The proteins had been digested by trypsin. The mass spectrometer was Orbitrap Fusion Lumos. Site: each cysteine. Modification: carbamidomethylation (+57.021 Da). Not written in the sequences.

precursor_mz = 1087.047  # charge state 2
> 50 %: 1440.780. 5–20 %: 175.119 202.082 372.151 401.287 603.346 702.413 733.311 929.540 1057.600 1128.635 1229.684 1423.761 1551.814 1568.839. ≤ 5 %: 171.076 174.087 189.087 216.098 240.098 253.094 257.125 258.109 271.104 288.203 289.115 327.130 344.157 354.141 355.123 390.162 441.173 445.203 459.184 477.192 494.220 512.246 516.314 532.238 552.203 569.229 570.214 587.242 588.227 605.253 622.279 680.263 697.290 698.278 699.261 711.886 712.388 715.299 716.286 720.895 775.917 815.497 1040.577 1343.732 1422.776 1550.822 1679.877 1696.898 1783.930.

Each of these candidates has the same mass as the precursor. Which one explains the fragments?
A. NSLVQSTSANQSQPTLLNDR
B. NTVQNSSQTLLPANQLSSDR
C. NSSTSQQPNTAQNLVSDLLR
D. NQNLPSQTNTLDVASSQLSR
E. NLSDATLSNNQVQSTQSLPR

C: NSSTSQQPNTAQNLVSDLLR.

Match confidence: 99%
Matched peaks:
y13: 1440.780
y5: 603.346
y14: 1568.839
b4-H2O: 372.151
y9: 1057.600
y10: 1128.635
b2: 202.082
y3: 401.287
y6: 702.413
y8: 929.540
y13-NH3: 1423.761
y14-NH3: 1551.814
b7: 733.311
y1: 175.119
y11: 1229.684
y12: 1343.732
b6: 605.253
y16: 1783.930
b7-NH3: 716.286
y13(2+): 720.895
b5-H2O: 459.184
int SQ: 216.098
y7: 815.497
b6-H2O: 587.242
int SQQ: 344.157
b3-H2O: 271.104
y14-H2O(2+): 775.917
y15: 1696.898
int QQ: 257.125
b7-H2O: 715.299
y2: 288.203
y13-H2O: 1422.776
y4: 516.314
b4: 390.162
y15-NH3: 1679.877
a2: 174.087
b5: 477.192
int ST-H2O: 171.076
y14-H2O: 1550.822
int ST: 189.087
b6-NH3: 588.227
int TSQQ: 445.203
y13-H2O(2+) isotope: 712.388
b3: 289.115
y13-H2O(2+): 711.886
int PNTAQ: 512.246
y9-NH3: 1040.577